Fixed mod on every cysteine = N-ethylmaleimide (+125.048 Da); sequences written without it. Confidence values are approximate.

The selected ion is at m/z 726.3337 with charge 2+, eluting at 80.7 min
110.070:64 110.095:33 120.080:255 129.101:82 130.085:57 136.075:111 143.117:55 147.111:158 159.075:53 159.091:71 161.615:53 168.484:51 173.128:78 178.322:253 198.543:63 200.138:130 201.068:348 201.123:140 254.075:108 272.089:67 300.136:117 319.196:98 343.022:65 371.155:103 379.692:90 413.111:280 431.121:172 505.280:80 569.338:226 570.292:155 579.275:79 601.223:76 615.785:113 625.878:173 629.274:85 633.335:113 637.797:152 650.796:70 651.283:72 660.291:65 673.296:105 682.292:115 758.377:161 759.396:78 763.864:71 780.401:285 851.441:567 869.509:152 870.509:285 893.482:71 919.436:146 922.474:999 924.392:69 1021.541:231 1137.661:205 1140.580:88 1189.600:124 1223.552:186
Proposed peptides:
1. DSCVAAFQWATK, 0.99
Mods: only the fixed ones
Calculated monoisotopic mass: 1450.6551 Da
Bond coverage: 8 of 11
Observed mass: 1450.653 Da
Order taken from the database: D1-C3, A10-T11
Annotation:
147.111: y1
319.196: y3
505.280: y4
633.335: y5
780.401: y6
851.441: y7
922.474: y8
1021.541: y9
431.121: b3
601.223: b5
129.101: y1-H2O
130.085: y1-NH3
413.111: b3-H2O
120.080: immonium F
159.091: immonium W

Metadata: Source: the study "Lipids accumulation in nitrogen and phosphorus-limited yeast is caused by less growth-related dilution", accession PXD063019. The study covers Yarrowia lipolytica and Rhodotorula toruloides. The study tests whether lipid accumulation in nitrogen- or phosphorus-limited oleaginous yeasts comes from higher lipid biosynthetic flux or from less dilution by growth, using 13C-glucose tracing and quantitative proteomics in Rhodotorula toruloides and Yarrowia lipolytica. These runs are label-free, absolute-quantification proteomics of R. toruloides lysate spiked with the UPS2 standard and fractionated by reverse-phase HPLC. Recorded for this sample: strain: IFO0880; material: cells; method: label-free data-dependent acquisition, Orbitrap Fusion Lumos. Enzymatic digestion was performed using trypsin. Fragmented using HCD.